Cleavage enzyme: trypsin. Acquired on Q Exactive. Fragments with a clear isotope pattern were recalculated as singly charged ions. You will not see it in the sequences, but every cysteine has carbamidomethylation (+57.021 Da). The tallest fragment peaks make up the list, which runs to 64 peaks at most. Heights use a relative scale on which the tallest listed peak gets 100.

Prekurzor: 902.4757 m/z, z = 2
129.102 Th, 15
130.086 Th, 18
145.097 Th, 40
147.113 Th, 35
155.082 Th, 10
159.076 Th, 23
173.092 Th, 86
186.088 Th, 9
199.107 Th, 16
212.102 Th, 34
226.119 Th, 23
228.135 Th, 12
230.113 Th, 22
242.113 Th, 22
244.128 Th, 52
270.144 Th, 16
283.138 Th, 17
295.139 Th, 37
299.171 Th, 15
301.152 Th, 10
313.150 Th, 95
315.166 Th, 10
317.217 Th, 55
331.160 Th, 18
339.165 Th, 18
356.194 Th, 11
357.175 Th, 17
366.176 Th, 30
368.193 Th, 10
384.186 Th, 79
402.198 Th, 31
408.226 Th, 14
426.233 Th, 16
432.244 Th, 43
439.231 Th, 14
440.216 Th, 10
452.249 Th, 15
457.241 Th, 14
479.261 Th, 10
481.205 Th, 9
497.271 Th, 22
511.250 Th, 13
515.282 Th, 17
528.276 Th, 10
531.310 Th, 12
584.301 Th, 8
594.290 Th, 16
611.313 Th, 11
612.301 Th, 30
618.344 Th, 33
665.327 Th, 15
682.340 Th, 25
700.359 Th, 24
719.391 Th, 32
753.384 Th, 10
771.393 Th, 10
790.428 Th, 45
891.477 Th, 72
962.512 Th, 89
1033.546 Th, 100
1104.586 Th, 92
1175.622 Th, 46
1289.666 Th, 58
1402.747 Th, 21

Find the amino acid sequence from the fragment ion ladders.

The precursor is at m/z 902.4757, its charge is 2+, and its neutral mass is 1802.937 Da.

y series, C-terminal residue first, counted from water plus a proton (19.018):
y1 147.113: +128.095 = K
y3 317.217: +170.104 = a gap (could be A + V, or G + L/I, in either order)
y4 432.244: +115.027 = D
y5 531.310: +99.066 = V
y6 618.344: +87.034 = S
y7 719.391: +101.047 = T
y8 790.428: +71.037 = A
y9 891.477: +101.049 = T
y10 962.512: +71.035 = A
y11 1033.546: +71.034 = A
y12 1104.586: +71.040 = A
y13 1175.622: +71.036 = A
y14 1289.666: +114.044 = N
y15 1402.747: +113.081 = L/I
Whole peptide (MH+) minus the last y ion: 401.20 = residues not identified by this step

b ladder (N-terminus first), start = proton (1.007):
b2 173.092: +172.085 = a gap (could be A + T, in either order)
b3 244.128: +71.036 = A
b4 331.160: +87.032 = S
b5 402.198: +71.038 = A
b6 515.282: +113.084 = L/I
b8 700.359: +185.077 = a gap (could be A + N, or G + Q, in either order)
b9 771.393: +71.034 = A

Combined: (172.085 Da)ASALNAAAATATSVD(170.104 Da)K. These steps give only the mass of each gap. I and L are not distinguished.

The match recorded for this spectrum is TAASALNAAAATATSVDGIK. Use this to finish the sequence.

TA weighs 172.085, for the gap of 172.085.
GI weighs 170.106, for the gap of 170.104.
Total: 1802.937 Da calculated, 1802.937 Da from the precursor.

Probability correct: 99%
Peak annotations: 147.113 y1, 317.217 y3, 432.244 y4, 531.310 y5, 618.344 y6, 719.391 y7, 790.428 y8, 891.477 y9, 962.512 y10, 1033.546 y11, 1104.586 y12, 1175.622 y13, 1289.666 y14, 1402.747 y15, 173.092 b2, 244.128 b3, 331.160 b4, 402.198 b5, 515.282 b6, 700.359 b8, 771.393 b9, 129.102 y1-H2O, 130.086 y1-NH3, 155.082 b2-H2O, 226.119 b3-H2O, 313.150 b4-H2O, 384.186 b5-H2O, 497.271 b6-H2O, 611.313 b7-H2O, 612.301 b7-NH3, 753.384 b9-H2O, 145.097 a2, 159.076 internal AS, 186.088 internal NA, 212.102 internal AAS-H2O, 228.135 internal LN, 230.113 internal AAS, 299.171 internal ALN, 301.152 internal AASA, 315.166 internal AAAT